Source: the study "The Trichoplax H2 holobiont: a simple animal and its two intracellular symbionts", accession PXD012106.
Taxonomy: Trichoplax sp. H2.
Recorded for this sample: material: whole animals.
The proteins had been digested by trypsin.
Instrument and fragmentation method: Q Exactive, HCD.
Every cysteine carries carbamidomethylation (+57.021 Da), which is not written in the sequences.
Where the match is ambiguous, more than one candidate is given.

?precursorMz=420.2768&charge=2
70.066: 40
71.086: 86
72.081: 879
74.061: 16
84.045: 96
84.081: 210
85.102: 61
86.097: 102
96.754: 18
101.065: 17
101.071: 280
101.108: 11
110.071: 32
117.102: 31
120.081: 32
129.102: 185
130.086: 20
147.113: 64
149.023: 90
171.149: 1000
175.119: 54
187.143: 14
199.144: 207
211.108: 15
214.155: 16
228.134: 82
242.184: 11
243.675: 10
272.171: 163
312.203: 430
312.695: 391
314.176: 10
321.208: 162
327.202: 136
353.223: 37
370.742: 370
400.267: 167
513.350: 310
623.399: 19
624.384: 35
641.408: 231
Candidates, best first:
1) VVQLKPR - near certain
Elemental formula: C38H70N12O9; Calculated mass: 838.5389 Da; Precursor error: +0.2 ppm; Cleavages seen: 6 of 6; Source protein: Large ribosomal subunit protein uL13 (TRIADDRAFT_36021, B3RYA7); Position in protein: 126-132; Order taken from the database: none
What each peak is: 175.119 (y1) | 272.171 (y2) | 400.267 (y3) | 513.350 (y4) | 641.408 (y5) | 321.208 (y5²⁺) | 370.742 (y6²⁺) | 199.144 (b2) | 327.202 (b3) | 624.384 (y5-NH3) | 312.695 (y5-NH3²⁺) | 171.149 (a2) | 228.134 (int. VQ) | 242.184 (int. LK) | 70.066 (Imm-P) | 72.081 (Imm-V) | 84.045 (Imm-Q-NH3) | 84.081 (Imm-K-NH3) | 86.097 (Imm-L/I) | 101.071 (Imm-Q) | 101.108 (Imm-K)